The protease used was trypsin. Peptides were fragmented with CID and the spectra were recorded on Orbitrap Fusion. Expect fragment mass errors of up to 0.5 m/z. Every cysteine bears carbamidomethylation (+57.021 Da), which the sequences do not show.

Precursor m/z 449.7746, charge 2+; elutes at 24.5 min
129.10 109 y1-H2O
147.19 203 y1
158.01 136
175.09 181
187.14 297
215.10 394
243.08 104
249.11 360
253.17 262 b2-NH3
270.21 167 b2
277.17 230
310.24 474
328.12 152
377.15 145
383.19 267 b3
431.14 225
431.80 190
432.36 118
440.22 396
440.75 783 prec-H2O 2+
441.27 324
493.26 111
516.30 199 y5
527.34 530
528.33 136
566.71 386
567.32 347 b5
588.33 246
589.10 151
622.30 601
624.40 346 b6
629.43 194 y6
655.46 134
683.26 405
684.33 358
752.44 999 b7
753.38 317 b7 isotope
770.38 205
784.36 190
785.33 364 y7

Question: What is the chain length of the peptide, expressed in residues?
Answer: Residue count: 8.

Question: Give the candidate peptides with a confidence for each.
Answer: LRLPSGQK
Confidence: near certain
Competing matches: none close

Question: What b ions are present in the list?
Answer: b2, b3, b5, b6 and b7.